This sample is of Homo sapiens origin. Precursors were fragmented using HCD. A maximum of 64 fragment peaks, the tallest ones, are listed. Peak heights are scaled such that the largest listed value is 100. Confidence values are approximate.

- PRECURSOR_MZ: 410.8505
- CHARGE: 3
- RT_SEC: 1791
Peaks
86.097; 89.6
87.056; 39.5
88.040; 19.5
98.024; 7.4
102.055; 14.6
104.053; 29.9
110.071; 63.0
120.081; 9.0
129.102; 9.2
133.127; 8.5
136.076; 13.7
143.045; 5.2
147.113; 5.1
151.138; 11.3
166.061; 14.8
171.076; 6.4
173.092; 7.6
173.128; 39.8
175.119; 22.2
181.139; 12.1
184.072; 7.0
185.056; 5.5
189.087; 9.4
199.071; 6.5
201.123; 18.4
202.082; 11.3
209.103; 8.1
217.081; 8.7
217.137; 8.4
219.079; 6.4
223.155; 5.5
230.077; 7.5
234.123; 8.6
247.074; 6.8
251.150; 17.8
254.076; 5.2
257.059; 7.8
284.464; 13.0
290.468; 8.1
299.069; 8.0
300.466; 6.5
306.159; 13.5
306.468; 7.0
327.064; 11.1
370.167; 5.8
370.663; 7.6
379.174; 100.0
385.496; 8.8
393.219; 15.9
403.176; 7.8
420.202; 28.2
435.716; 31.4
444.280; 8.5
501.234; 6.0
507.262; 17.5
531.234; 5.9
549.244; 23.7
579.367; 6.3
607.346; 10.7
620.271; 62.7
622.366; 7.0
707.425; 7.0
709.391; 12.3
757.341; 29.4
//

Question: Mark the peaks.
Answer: 175.119 [y1], 306.159 [y2], 420.202 [y3], 549.244 [y4], 757.341 [y6], 379.174 [y6²⁺], 435.716 [y7²⁺], 501.234 [y8²⁺], 230.077 [b2], 403.176 [y3-NH3], 531.234 [y4-H2O], 370.167 [y6-H2O²⁺], 370.663 [y6-NH3²⁺], 87.056 [a1], 202.082 [a2], 209.103 [HA internal], 219.079 [DM-CO internal], 223.155 [IH-CO internal], 247.074 [DM internal], 251.150 [IH internal], 86.097 [L/I immonium], 88.040 [D immonium], 102.055 [E immonium], 104.053 [M immonium], 110.071 [H immonium]

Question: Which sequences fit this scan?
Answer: NDMIHAENMR
How sure: 99%

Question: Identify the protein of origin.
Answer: Moesin (MSN, P26038), residues 541 to 550.